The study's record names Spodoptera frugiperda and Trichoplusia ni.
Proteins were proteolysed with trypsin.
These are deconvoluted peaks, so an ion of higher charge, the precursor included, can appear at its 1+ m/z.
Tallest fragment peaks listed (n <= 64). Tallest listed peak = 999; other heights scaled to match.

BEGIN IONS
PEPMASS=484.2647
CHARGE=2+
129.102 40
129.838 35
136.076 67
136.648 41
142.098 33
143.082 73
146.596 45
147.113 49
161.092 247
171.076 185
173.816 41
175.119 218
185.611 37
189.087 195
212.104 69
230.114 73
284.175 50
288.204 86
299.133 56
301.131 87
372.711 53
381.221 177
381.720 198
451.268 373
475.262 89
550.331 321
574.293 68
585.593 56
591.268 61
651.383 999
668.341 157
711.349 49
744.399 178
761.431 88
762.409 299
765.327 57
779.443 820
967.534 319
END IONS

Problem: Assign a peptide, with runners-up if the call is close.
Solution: STQTVYIR
Confidence: 0.99

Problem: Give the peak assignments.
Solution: 651.383 is y5; 779.443 is y6; 451.268 is y3; 550.331 is y4; 762.409 is y6-17; 161.092 is a2; 175.119 is y1; 189.087 is b2; 171.076 is b2-18; 381.221 is y6-18(2+); 475.262 is p-18(2+); 761.431 is y6-18; 288.204 is y2; 230.114 is int. TQ; 212.104 is int. TQ-18; 136.076 is immonium Y; 299.133 is b3-18

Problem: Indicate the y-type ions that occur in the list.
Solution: y1, y2, y3, y4, y5 and y6.